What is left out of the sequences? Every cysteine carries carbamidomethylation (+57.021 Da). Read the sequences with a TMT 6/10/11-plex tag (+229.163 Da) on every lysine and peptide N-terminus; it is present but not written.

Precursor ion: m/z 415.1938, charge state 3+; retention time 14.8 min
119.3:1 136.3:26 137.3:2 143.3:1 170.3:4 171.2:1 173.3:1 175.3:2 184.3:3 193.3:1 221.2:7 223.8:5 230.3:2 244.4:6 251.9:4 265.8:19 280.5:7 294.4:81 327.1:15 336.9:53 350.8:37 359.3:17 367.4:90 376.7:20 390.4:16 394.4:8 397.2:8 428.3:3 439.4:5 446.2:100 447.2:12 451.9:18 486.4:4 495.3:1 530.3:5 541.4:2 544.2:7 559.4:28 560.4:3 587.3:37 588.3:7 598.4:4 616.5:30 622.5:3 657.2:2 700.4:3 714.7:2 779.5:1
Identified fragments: 367.4: b1 | 294.4: b3 2+ | 587.3: b3 | 350.8: b4 2+ | 559.4: a3 or y5-H3PO4 | 136.3: imm. Y | 265.8: b2 2+ | 451.9: b6 2+ | 359.3: y3-H3PO4 | 390.4: y7-H3PO4 2+ | 394.4: b5 2+ | 544.2: y4 | 588.3: b3 M+1 | 280.5: y5-H3PO4 2+ | 530.3: b2 | 439.4: y7 2+ | 223.8: y4-H3PO4 2+ | 486.4: b7-H3PO4 2+ | 184.3: b1 2+ | 700.4: b4 | 657.2: y5 | 175.3: y1 | 779.5: y7-H3PO4
Best hit: HYGLSDS(+79.97)R
Certainty: 0.99
Modifications: phosphorylation on S7; Theoretical neutral mass: 1242.5597 Da; Error: -0.1 ppm; Bonds covered: 7 of 7; Species: Homo sapiens; Precursor neutral mass: 1242.560 Da; Order taken from the database: none

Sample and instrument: The sample under study is from Homo sapiens. Recorded for this sample: strain: ALL-5 primary acute lymphoblastic leukemia cells; material: cells (G1 phase, elutriated); health: acute lymphoblastic leukemia; medium: Iscove's Modified Dulbecco's Medium with supplements; extract: phosphopeptide enriched (TiO2 and Fe-NTA). Proteolytic enzyme: trypsin. Analysis was carried out on Orbitrap Fusion Lumos. MS2 resolution: low (0.5 m/z tolerance).